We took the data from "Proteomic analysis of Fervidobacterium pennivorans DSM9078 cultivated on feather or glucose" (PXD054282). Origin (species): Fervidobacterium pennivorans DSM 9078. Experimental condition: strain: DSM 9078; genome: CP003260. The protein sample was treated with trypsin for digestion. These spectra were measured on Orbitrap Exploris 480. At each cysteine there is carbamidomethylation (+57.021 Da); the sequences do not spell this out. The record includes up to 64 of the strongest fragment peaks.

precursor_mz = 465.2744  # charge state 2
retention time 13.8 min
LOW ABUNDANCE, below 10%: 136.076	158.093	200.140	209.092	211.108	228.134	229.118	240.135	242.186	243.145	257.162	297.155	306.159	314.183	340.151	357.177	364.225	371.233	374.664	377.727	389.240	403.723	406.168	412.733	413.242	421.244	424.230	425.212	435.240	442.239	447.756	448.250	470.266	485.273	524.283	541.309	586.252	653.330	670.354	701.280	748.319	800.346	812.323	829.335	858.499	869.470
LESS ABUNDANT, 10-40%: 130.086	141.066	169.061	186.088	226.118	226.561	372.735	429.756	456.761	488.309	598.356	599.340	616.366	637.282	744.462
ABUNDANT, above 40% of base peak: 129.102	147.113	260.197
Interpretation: ANKQVELK, 0.99
Theoretical neutral mass: 928.5342 Da
Share of listed intensity explained: 74%
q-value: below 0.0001
Protein match: Peptidase family protein (Ferpe_1345, H9UD29)
Taxon: Fervidobacterium pennivorans
Neutral mass: 928.534 Da
Stretches of unproven order: none
Peak annotations: y1-H2O at 129.102; y1-NH3 at 130.086; y1 at 147.113; a2 at 158.093; b2-NH3 at 169.061; b2 at 186.088; internal-QV-CO at 200.140; internal-VE-H2O at 211.108; internal-QV at 228.134; internal-VE at 229.118; y2-H2O at 242.186; internal-NK at 243.145; internal-KQ at 257.162; y2 at 260.197; b3-NH3 at 297.155; b3 at 314.183; internal-QVE at 357.177; y6-NH3 2+ at 364.225; y3-H2O at 371.233; y6 2+ at 372.735; y3 at 389.240; y7-NH3 2+ at 421.244; b4-H2O at 424.230; b4-NH3 at 425.212; y7 2+ at 429.756; b4 at 442.239; prec-NH3 2+ at 456.761; internal-KQVE at 485.273; y4 at 488.309; b5-NH3 at 524.283; b5 at 541.309; y5-H2O at 598.356; y5-NH3 at 599.340; y5 at 616.366; b6-NH3 at 653.330; b6 at 670.354; y6 at 744.462; y7 at 858.499